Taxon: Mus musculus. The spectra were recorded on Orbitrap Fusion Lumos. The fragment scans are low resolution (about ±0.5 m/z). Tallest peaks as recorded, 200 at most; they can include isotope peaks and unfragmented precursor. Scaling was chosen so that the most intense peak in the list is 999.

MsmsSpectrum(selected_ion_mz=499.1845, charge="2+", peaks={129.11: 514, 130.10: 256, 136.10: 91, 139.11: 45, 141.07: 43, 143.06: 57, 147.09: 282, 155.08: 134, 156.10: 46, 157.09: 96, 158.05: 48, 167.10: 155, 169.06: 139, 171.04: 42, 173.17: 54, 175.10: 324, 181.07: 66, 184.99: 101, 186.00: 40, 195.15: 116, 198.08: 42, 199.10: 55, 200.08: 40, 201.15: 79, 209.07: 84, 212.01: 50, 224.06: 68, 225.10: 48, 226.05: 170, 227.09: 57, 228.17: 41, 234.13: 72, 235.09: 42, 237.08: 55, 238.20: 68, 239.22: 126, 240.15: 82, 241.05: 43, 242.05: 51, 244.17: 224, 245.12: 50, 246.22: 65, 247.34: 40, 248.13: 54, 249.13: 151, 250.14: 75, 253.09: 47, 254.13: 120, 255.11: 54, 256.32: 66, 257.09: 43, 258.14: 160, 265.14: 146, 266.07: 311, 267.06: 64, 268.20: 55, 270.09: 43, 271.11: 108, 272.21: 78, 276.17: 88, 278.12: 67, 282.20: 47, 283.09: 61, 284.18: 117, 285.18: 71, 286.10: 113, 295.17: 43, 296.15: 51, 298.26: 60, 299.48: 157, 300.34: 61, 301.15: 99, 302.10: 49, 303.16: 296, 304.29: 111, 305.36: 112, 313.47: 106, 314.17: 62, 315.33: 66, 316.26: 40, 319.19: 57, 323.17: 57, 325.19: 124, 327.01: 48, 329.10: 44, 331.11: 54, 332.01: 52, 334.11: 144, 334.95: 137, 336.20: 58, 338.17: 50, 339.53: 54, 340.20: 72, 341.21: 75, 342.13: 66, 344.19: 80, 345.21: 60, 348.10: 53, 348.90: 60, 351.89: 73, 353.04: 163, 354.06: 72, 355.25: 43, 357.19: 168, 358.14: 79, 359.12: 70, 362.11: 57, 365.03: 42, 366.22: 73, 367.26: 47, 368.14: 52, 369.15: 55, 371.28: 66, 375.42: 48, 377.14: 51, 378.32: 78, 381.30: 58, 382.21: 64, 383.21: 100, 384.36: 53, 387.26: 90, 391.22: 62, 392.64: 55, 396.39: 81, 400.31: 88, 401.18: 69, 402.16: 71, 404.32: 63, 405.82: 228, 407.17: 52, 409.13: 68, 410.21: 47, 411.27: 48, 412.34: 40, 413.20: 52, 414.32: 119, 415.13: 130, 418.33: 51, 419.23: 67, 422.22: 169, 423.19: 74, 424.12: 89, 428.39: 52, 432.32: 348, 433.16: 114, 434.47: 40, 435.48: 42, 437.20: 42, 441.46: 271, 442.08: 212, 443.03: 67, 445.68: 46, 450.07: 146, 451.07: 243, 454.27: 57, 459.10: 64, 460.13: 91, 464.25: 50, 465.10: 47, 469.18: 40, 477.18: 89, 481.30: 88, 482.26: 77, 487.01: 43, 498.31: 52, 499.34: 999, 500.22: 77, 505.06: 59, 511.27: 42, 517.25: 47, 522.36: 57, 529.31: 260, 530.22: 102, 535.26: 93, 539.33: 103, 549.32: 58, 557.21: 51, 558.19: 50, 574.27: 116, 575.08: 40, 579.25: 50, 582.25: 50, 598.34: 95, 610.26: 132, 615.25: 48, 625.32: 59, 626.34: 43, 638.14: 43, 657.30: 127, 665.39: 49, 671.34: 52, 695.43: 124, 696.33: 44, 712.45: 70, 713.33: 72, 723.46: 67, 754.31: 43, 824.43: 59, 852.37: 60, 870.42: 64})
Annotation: y(1) +R = 175.10; y(2) +Q = 303.16; y(3) +E = 432.32; y(4) +P = 529.31; y(7)^2+ +GDS[+79.9663] = 434.47; b(4) = 469.18; y(5)-H3PO4 = 598.34; y(6)-H3PO4 = 713.33; y(6)-H3PO4^2+ = 357.19; b(2)-H2O = 169.06; b(4)-H2O = 451.07; y(3) M+1 = 433.16; y(4) M+1 = 530.22
Rank 1: EGDS[+79.9663]PEQR (prob. 99%)
PTMs: phosphorylation on S4; Chemical formula: C35H57N12O20P; Calculated monoisotopic mass: 996.3550 Da; Intensity explained: 12%; Bonds covered: 5 of 7; Protein's organism: Mus musculus; Measured neutral mass: 996.354 Da; Residues the ladder does not order: G2-S4